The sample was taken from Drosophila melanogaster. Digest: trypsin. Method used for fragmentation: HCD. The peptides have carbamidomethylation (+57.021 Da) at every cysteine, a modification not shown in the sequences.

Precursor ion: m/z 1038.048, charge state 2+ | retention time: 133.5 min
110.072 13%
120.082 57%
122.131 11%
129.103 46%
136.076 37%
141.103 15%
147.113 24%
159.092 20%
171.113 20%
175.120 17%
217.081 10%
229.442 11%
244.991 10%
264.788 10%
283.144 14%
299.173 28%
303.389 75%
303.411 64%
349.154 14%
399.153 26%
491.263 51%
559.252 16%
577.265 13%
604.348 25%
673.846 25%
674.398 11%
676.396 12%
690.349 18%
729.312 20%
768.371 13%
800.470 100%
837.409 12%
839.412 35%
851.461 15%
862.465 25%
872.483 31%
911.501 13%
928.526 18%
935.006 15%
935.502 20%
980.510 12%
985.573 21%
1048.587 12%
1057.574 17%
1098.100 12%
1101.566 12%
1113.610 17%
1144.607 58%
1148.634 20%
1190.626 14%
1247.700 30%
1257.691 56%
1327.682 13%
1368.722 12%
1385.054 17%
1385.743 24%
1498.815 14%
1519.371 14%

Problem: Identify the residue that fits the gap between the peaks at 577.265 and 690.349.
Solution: The interval measures 113.084 and matches leucine or isoleucine (L/I), residue mass 113.084.

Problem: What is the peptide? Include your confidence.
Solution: GVFSGELQLSEQPVLGTWK
Certainty: secure, 99%
Lower-ranked matches: n/a

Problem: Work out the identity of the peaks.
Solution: 147.113 is y1 | 491.263 is y4 | 604.348 is y5 | 800.470 is y7 | 928.526 is y8 | 1057.574 is y9 | 1144.607 is y10 | 1257.691 is y11 | 1385.743 is y12 | 577.265 is b6 | 690.349 is b7 | 911.501 is y8-NH3 | 1368.722 is y12-NH3 | 559.252 is b6-H2O | 129.103 is a2 | 171.113 is int(LG) | 217.081 is int(SE) | 120.082 is imm F | 159.092 is imm W

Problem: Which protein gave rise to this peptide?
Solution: CD109 antigen (Tep2, Q9NFV7), residues 174 to 192; number of other genes with the same peptide: 1.

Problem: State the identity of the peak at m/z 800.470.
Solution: m/z 800.470 is identified as y7, representing the last 7 residues (PVLGTWK), charge 1+.